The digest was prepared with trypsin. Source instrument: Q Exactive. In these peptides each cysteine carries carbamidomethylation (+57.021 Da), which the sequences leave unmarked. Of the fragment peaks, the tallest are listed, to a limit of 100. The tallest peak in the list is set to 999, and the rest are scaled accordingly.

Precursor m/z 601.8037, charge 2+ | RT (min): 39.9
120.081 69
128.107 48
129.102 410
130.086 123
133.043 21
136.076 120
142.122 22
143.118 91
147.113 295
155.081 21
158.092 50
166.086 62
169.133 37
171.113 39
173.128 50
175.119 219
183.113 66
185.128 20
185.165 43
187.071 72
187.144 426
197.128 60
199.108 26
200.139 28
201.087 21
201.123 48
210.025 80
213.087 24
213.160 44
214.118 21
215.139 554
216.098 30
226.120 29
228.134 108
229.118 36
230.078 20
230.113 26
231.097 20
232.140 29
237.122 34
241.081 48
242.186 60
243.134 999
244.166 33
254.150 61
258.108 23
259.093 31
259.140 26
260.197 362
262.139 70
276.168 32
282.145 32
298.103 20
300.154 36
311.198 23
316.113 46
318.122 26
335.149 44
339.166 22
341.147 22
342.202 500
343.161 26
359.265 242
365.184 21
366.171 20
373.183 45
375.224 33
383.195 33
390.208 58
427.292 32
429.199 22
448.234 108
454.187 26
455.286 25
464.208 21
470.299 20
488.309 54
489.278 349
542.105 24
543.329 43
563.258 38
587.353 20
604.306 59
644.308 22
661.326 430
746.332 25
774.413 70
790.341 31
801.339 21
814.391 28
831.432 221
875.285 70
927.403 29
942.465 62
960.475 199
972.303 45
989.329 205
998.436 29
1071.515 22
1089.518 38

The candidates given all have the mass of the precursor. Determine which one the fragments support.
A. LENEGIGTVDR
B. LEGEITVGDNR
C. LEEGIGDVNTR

Final answer: C, LEEGIGDVNTR.

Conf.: 99%
Fragment annotation: y1-NH3 (158.09) | y1 (175.12) | a2 (215.14) | internal GIG (228.13) | b2 (243.13) | y2-NH3 (259.14) | y2 (276.17) | internal EGI-H2O (282.15) | internal EEG-H2O (298.10) | internal EGI (300.15) | internal EEG (316.11) | internal GIGD (343.16) | y3-NH3 (373.18) | y3 (390.21) | b4 (429.20) | y4 (489.28) | y5 (604.31) | y6 (661.33) | y7 (774.41) | y8 (831.43) | y9-H2O (942.47) | y9 (960.48) | y10-H2O (1071.52) | y10 (1089.52)